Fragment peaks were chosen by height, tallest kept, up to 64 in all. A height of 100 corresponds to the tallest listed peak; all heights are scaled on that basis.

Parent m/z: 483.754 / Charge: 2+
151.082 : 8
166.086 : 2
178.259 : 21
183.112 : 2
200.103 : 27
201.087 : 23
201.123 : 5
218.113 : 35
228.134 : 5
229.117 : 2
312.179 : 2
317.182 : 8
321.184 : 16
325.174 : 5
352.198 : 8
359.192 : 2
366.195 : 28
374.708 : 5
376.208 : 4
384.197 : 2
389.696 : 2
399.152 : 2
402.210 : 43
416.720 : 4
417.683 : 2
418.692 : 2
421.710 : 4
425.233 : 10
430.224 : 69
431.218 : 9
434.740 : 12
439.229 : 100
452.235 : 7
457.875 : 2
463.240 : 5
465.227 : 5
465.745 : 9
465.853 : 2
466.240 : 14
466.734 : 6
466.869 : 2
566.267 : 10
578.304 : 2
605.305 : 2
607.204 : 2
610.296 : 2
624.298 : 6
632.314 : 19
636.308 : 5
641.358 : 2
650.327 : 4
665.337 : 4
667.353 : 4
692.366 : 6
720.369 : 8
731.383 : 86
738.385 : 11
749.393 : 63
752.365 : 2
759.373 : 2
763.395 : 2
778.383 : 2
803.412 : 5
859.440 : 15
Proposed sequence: EVANHVVQA [0.99]
Molecular formula: C41H67N13O14
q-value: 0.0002
From protein: Nck-associated protein 5-like (NCKAP5L, Q9HCH0)
Protein's organism: Homo sapiens
Order taken from the database: E1-V2, N4-V6
Annotation:
218.113	y2
317.182	y3
667.353	y6
738.385	y7
229.117	b2
650.327	b6
749.393	b7
439.229	b8(2+)
200.103	y2-H2O
201.087	y2-NH3
632.314	b6-H2O
731.383	b7-H2O
366.195	b7-H2O(2+)
859.440	b8-H2O
430.224	b8-H2O(2+)
201.123	a2
228.134	int. VQ

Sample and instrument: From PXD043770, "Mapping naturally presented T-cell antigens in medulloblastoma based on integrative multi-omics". Taxonomy: Homo sapiens. Conditions of this sample: material: brain tumor tissue; clinical group: medulloblastoma; extract: HLA class I immunoprecipitation (W6/32). Enzyme: none (no digestion step). These are CID spectra acquired on Orbitrap Fusion Lumos.